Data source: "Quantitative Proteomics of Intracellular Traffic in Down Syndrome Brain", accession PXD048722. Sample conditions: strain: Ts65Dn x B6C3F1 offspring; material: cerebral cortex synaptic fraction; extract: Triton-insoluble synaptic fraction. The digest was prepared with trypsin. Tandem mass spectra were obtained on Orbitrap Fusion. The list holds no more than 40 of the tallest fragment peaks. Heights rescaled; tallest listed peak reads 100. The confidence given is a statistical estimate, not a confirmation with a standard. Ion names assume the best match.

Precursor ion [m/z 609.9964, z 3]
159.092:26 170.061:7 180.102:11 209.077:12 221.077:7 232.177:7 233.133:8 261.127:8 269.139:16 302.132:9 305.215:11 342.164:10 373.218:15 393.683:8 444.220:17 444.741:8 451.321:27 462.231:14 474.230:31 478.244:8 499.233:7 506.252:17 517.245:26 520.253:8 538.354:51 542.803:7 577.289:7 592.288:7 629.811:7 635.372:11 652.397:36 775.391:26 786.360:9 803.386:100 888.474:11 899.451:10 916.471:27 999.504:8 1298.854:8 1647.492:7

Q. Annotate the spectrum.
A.
803.386 b6
538.354 y2
652.397 y3
916.471 b7
451.321 y1
775.391 a6
159.092 Imm-W
506.252 b3
888.474 a7
305.215 cleaved tag
635.372 y3-NH3
899.451 b7-NH3
786.360 b6-NH3
233.133 internal IM[Oxidation]-CO
999.504 b8-CH4SO
393.683 b6-NH3^2
261.127 internal IM[Oxidation]
577.289 b4

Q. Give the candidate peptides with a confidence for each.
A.
1. WYRAPEIM[Oxidation]LNSK[TMTpro]: very high

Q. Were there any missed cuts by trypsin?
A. 1 in total, after R3.

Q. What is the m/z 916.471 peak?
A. At m/z 916.471: b7, corresponding to the first 7 residues (WYRAPEI), charge 1+.

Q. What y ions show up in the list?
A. y1, y2 and y3.